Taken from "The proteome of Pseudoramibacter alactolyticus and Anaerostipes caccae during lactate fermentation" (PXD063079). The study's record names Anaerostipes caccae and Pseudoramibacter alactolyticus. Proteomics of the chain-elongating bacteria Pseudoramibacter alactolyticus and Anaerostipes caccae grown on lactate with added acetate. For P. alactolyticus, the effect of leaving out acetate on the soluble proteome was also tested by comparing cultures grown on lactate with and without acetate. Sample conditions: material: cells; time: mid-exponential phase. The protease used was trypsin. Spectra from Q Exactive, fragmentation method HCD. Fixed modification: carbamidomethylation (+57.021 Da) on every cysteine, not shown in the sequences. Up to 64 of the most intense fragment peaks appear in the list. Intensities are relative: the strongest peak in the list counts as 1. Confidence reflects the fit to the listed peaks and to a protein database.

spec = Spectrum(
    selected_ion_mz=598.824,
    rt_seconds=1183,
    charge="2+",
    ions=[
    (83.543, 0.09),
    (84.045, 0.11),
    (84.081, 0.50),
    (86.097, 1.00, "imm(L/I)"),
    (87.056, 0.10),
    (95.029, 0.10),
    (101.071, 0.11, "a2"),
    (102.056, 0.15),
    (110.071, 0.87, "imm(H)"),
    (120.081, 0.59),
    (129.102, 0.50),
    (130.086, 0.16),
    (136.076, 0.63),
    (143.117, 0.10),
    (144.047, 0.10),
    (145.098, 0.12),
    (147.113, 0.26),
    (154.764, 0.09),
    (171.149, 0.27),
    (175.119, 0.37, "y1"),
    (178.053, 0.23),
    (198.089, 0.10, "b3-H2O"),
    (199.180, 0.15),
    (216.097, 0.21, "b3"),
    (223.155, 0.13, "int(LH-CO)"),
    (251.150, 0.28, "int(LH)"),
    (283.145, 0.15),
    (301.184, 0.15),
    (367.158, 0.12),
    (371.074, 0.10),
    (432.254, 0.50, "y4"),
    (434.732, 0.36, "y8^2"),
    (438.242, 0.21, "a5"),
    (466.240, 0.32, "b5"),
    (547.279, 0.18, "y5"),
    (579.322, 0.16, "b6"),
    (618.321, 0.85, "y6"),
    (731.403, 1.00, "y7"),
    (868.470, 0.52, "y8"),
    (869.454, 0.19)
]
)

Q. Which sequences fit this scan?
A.
1) AGSLHLADASVR (99%)

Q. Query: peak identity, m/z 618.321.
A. It is y6 at m/z 618.321: the last 6 residues (ADASVR), charge 1+.

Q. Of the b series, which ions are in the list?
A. b3, b5 and b6.

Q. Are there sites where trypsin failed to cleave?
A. No missed sites.